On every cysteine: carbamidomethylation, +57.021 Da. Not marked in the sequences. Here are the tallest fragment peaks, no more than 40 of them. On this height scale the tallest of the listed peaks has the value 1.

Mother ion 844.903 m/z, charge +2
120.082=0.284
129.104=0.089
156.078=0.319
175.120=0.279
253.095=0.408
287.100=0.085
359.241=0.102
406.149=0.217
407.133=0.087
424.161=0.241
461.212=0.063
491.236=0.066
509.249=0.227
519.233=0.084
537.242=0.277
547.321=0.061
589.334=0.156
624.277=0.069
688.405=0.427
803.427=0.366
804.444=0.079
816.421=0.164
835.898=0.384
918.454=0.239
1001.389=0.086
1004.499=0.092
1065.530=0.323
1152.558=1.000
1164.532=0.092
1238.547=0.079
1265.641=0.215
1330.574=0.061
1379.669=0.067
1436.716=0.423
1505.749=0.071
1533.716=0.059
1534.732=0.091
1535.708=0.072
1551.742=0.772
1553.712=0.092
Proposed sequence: HN[Deamidated]GNISFDDVTEIAR
Reliability: very high
Elemental formula: C71H109N21O27; Share of listed intensity explained: 84%
Peak labels:
ion	m/z
y1	175.120
y3	359.241
y5	589.334
y6	688.405
y7	803.427
y8	918.454
y9	1065.530
y10	1152.558
y11	1265.641
y12	1379.669
y13	1436.716
y14	1551.742
b2	253.095
b4	424.161
b5	537.242
b6	624.277
b9	1001.389
b12	1330.574
y14-H2O	1533.716
y14-NH3	1534.732
b4-H2O	406.149
b4-NH3	407.133
b5-H2O	519.233
a5	509.249
precursor-H2O 2+	835.898
internal N[Deamidated]GN	287.100
imm F	120.082

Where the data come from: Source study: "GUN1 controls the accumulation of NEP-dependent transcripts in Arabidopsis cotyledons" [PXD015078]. Biological source: Arabidopsis thaliana. Sample conditions: strain: Col-0; genotype: wild type; material: seedlings (cotyledons); treatment: lincomycin; time: 6 days after sowing; extract: soluble protein fraction. Proteolytic enzyme: trypsin. Instrument: Q Exactive.